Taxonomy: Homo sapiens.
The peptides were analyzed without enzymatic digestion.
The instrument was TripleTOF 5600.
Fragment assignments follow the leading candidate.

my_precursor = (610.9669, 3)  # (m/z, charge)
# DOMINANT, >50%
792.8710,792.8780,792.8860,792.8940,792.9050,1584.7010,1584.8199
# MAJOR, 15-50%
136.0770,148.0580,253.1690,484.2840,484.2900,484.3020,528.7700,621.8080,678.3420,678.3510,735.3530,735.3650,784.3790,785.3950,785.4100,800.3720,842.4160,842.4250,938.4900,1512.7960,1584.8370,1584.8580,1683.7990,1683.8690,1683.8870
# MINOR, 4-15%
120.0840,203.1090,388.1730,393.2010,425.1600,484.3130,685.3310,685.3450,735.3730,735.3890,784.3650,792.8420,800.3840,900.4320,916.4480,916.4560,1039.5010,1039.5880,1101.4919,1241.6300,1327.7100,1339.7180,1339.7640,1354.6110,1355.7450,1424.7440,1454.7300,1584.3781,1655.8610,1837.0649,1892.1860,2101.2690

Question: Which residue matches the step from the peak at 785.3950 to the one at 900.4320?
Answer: The two peaks differ by 115.0370; this matches aspartate (D), residue mass 115.0269.

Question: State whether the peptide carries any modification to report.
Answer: No, there is none to report.

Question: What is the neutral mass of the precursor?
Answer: Subtract 1.00728 from the m/z and multiply the result by 3: 1829.879 Da.

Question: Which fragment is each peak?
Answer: 148.0580 (y1 +E); 484.2900 (b4); 785.3950 (b6 +WD); 393.2010 (b6^2+); 900.4320 (b7 +D); 528.7700 (b8^2+ +R); 621.8080 (b9^2+ +W); 678.3420 (b10^2+ +I); 735.3650 (b11^2+ +N); 792.8780 (b12^2+ +D); 1683.7990 (b13 +V); 842.4160 (b13^2+); 253.1690 (b2-NH3); 1039.5010 (b8-NH3); 784.3650 (b12-NH3^2+)

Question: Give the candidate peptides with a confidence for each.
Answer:
- LRVDWDDRWINDVE - 0.99

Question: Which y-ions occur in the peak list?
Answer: y1.

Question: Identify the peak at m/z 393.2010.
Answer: Assignment for m/z 393.2010: b6^2+, i.e. the first 6 residues (LRVDWD), charge 2+.

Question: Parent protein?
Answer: Sodium/potassium-transporting ATPase subunit alpha-1 (ATP1A1, P05023), residues 886 to 899.